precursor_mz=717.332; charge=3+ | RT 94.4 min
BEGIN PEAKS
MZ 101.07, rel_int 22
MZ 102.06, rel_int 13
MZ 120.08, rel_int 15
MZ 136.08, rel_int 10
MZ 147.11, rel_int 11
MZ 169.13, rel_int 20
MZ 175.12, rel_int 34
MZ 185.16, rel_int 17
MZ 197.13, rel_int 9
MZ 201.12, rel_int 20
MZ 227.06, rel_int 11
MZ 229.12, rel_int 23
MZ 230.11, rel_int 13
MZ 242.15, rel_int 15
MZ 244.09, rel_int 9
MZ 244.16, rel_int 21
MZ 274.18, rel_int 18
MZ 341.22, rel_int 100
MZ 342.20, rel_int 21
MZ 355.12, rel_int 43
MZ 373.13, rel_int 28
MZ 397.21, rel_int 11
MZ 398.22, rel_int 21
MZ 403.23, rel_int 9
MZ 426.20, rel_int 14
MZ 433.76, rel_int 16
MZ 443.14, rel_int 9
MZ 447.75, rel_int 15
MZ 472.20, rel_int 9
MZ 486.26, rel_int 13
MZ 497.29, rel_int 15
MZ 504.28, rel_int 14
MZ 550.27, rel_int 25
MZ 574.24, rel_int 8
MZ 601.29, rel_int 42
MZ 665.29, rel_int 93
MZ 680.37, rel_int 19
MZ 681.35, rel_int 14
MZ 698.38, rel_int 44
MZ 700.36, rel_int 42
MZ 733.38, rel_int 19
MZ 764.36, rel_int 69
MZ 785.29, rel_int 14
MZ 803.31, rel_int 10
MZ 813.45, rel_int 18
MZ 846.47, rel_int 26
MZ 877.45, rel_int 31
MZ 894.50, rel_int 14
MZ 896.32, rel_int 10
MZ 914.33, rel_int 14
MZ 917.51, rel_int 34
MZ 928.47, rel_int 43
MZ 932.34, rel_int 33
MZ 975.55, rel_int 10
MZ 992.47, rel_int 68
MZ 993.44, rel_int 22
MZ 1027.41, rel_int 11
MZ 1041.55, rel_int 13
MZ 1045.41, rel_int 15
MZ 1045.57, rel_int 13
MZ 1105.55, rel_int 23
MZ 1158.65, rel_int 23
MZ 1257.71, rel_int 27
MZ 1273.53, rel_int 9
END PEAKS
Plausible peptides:
#1 EDQVDDTELLDLVDM[+15.9949]EVR, near certain
Modified residues: oxidation on M15
Elemental formula: C88H144N22O38S
Matched intensity: 54%
Bond coverage: 13 of 17
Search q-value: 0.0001
Order not fixed by the main ion series: E1-Q3, D5-T7
Ion assignments: 175.12 (y(1)) | 274.18 (y(2)) | 403.23 (y(3)) | 550.27 (y(4)) | 665.29 (y(5)) | 764.36 (y(6)) | 877.45 (y(7)) | 992.47 (y(8)) | 1105.55 (y(9)) | 373.13 (b(3)) | 472.20 (b(4)) | 803.31 (b(7)) | 932.34 (b(8)) | 1045.41 (b(9)) | 1273.53 (b(11)) | 486.26 (y(4)-CH4SO) | 601.29 (y(5)-CH4SO) | 700.36 (y(6)-CH4SO) | 813.45 (y(7)-CH4SO) | 928.47 (y(8)-CH4SO) | 1041.55 (y(9)-CH4SO) | 227.06 (b(2)-H2O) | 355.12 (b(3)-H2O) | 785.29 (b(7)-H2O) | 914.33 (b(8)-H2O) | 1027.41 (b(9)-H2O) | 102.06 (a(1)) | 342.20 (LLD internal) | 101.07 (Q immonium)
Apparently also in the isolation window: QTLAGLNPVVIQALTQYPPK, 3+, precursor 717.74. Ions: 147.11 (y(1)) | 230.11 (b(2)) | 244.16 (y(2)) | 341.22 (y(3)) | 504.28 (y(4)) | 698.38 (b(7)) | 733.38 (y(6)) | 846.47 (y(7)) | 894.50 (b(9)) | 917.51 (y(8)) | 1158.65 (y(10)) | 1257.71 (y(11))

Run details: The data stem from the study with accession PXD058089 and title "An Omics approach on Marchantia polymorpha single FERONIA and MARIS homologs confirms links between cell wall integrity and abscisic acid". The sample is from Marchantia polymorpha. Conditions of this sample: run type: fraction series; material: thallus with rhizoids; pooled conditions: Tak-1, Tak-2, Mpfer-1, Mpmri-1; extract: strong cation exchange fractionation; fraction: SCX fraction 5. Proteolytic enzyme: trypsin. These are HCD spectra acquired on Q Exactive Plus.